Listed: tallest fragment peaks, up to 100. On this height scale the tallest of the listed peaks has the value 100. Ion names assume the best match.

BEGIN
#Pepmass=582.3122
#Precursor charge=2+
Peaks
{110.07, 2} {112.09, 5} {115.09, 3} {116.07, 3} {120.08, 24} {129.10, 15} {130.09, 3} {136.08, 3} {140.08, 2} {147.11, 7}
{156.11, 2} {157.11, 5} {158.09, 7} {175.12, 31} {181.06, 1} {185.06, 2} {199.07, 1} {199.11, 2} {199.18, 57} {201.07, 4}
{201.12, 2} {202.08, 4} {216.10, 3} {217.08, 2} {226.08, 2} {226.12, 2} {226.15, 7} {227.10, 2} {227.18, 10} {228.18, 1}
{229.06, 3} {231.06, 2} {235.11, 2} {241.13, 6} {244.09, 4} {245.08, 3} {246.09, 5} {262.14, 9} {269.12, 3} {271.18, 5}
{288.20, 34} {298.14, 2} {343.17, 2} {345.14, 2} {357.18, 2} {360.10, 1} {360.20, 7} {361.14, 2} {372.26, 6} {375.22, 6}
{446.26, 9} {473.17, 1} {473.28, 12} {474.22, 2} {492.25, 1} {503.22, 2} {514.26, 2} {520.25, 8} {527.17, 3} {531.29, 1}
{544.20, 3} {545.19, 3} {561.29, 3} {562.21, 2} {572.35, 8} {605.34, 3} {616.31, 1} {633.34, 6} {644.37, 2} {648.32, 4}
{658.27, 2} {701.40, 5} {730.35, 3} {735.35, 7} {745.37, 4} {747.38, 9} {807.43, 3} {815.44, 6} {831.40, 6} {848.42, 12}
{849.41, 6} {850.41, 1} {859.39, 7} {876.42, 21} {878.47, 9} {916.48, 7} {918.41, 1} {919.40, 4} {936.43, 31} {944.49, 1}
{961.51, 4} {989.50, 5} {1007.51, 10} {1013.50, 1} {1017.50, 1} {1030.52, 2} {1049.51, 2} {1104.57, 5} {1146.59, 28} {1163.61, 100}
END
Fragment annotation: 175.12 y1; 288.20 y2; 531.29 y4; 644.37 y5; 807.43 y6; 878.47 y7; 1007.51 y8; 520.25 b4; 633.34 b5; 747.38 b6; 876.42 b7; 989.50 b8; 157.11 y1-H2O; 158.09 y1-NH3; 271.18 y2-NH3; 514.26 y4-NH3; 269.12 b2-NH3; 503.22 b4-NH3; 616.31 b5-NH3; 730.35 b6-NH3; 859.39 b7-NH3; 492.25 a4; 605.34 a5; 848.42 a7; 961.51 a8; 1163.61 p; 357.18 int(INE); 112.09 Imm-R-NH3; 136.08 Imm-Y
Hits:
1) REAYINELR: 0.99
Modifications: none
Elemental formula: C50H82N16O16
Precursor mass error: +0.3 ppm
Intensity explained: 43%
Backbone bonds with an ion: 8 of 8
Observed mass: 1162.610 Da
Stretches of unproven order: none

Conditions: Species listed for the study: Spodoptera frugiperda and Trichoplusia ni. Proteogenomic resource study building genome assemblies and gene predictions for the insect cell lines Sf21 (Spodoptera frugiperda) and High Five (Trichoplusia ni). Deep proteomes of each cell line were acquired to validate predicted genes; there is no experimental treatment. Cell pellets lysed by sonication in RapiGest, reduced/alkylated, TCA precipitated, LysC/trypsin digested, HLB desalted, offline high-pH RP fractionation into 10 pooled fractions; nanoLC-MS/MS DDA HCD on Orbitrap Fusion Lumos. Sample conditions: strain: Sf21; material: cells; extract: tryptic peptides, high pH reversed-phase prefractionated; method: MaxQuant Andromeda peak list, HCD FTMS. Digested with trypsin. These are deconvoluted peaks, so an ion of higher charge, the precursor included, can appear at its 1+ m/z.